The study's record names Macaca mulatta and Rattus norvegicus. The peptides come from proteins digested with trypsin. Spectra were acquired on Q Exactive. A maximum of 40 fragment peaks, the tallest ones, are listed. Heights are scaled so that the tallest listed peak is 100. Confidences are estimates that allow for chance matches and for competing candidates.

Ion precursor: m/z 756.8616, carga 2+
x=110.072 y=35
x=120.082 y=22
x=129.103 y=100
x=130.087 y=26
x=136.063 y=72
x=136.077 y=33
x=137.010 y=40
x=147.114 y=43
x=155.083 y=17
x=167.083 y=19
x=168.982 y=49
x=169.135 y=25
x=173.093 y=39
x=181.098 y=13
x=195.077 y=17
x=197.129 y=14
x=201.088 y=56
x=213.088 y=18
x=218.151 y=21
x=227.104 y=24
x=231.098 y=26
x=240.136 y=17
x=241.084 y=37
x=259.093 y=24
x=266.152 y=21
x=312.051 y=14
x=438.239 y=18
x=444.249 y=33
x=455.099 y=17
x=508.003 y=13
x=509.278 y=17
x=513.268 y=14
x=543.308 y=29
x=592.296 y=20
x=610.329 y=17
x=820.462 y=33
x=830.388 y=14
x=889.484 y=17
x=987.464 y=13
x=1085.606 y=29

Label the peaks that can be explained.
- y(1) +K, 147.114
- y(3) +YQ, 438.239
- y(4) +A, 509.278
- y(5) +T, 610.329
- y(7) +PL, 820.462
- y(8) +S(ph), 987.464
- y(10)^2 +PV, 592.296
- b(2) +AE, 201.088
- y(1)-18, 129.103
- y(1)-17, 130.087
- y(8)-98, 889.484
- y(10)-98, 1085.606
- y(10)-98^2, 543.308
- a(2), 173.093
- Y immonium, 136.077

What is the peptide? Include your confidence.
AEEPVS(ph)PLTAYQK, very likely

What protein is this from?
Ankyrin-3 (Ank3, O70511, Rattus norvegicus), residues 2539 to 2551.

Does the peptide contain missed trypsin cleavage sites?
It has none.